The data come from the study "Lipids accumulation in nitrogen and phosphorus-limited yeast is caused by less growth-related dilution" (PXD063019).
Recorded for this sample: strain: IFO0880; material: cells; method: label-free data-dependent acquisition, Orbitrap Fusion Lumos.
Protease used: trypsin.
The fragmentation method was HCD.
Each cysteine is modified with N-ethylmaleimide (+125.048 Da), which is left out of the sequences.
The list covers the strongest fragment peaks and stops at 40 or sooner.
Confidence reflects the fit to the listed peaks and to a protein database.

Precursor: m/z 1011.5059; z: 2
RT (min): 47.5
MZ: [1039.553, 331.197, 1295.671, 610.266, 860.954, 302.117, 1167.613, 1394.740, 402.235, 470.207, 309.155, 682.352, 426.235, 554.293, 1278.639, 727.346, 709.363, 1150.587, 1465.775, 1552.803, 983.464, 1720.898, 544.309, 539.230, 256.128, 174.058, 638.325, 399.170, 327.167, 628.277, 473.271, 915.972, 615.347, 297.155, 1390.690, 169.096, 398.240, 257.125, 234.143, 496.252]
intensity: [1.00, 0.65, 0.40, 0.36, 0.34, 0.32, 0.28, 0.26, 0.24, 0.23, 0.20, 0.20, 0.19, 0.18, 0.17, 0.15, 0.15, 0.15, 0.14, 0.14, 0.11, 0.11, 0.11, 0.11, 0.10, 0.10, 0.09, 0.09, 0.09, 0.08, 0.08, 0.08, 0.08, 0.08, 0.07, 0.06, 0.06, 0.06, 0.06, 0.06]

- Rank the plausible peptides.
  [Acetyl]-MQPASAVQQPAQQAAAAPSK (99%)

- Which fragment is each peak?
  * 1039.55 = y11
* 331.20 = y3
* 1295.67 = y13
* 610.27 = b6-H2O
* 860.95 = y18++
* 302.12 = b2
* 1167.61 = y12
* 1394.74 = y14
* 402.24 = y4
* 470.21 = b4
* 426.24 = int. PASAV
* 554.29 = int. PASAVQ
* 1278.64 = y13-NH3
* 727.35 = b7
* 1150.59 = y12-NH3
* 1465.78 = y15
* 1552.80 = y16
* 983.46 = b9
* 1720.90 = y18
* 544.31 = y6
* 539.23 = b5-H2O
* 256.13 = int. PAS
* 174.06 = b1
* 399.17 = b3
* 327.17 = int. PASA
* 628.28 = b6
* 473.27 = y5
* 915.97 = y19-H2O++
* 615.35 = y7
* 297.16 = int. QPA
* 169.10 = int. PA
* 257.13 = int. QQ
* 234.14 = y2
* 496.25 = int. PAQQA

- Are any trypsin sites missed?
  Zero missed sites.